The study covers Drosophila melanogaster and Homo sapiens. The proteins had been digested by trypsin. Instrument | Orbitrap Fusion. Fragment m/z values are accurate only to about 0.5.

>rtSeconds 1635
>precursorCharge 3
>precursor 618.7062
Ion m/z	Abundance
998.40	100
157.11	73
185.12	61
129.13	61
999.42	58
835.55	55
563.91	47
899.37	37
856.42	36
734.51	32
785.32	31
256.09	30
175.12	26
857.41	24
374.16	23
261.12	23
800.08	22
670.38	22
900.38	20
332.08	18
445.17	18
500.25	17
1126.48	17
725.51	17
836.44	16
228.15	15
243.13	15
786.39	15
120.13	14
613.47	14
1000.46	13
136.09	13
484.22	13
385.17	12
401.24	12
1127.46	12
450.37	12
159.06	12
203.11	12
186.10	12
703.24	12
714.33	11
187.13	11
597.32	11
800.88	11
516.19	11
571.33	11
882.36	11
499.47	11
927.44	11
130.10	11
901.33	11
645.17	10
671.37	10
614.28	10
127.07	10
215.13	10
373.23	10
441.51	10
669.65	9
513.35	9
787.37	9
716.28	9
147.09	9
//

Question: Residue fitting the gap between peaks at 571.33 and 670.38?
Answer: That is a gap of 99.05, so it matches valine (V) (residue mass 99.07).

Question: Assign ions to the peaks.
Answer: 147.09 (y1 +K), 373.23 (y3 +IL), 571.33 (y5 +VV), 670.38 (y6 +V), 856.42 (y8 +AD), 513.35 (b5), 899.37 (b9), 450.37 (b9^2), 998.40 (b10 +V), 785.32 (b8 or y7), 857.41 (y8 iso1), 900.38 (b9 iso1), 999.42 (b10 iso1)

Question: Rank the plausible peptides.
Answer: KGTILTGNNVADVVVILK (prob. 0.99)

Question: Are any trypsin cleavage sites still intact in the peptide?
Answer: 1, located after K1.